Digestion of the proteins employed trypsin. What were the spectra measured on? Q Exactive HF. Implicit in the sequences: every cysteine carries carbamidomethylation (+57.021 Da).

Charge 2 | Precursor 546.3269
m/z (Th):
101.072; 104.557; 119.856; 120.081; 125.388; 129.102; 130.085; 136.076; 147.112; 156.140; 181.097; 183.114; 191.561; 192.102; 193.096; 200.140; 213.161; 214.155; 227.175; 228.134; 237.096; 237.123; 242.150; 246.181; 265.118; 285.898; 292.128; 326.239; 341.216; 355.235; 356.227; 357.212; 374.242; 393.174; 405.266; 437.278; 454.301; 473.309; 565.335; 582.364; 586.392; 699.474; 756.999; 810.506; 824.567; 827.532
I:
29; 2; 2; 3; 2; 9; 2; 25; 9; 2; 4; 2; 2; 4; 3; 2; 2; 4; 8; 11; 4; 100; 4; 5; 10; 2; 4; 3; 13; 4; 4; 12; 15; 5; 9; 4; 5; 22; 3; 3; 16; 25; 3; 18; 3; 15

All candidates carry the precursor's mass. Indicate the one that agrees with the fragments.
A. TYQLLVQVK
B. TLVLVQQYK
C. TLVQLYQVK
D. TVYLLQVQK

A, peptide TYQLLVQVK. Tally of matched b and y ions: 9 for A, 1 for B, 3 for C and 2 for D.

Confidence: confident, 99%
Peak identities:
m/z 147.112: y1
m/z 246.181: y2
m/z 374.242: y3
m/z 473.309: y4
m/z 586.392: y5
m/z 699.474: y6
m/z 827.532: y7
m/z 265.118: b2
m/z 393.174: b3
m/z 129.102: y1-H2O
m/z 130.085: y1-NH3
m/z 356.227: y3-H2O
m/z 357.212: y3-NH3
m/z 810.506: y7-NH3
m/z 237.123: a2
m/z 200.140: int VQ-CO
m/z 213.161: int LV
m/z 214.155: int QL-CO
m/z 227.175: int LL
m/z 228.134: int VQ
m/z 242.150: int QL
m/z 292.128: int YQ
m/z 341.216: int LVQ
m/z 355.235: int QLL
m/z 454.301: int QLLV
m/z 101.072: Q immonium
m/z 136.076: Y immonium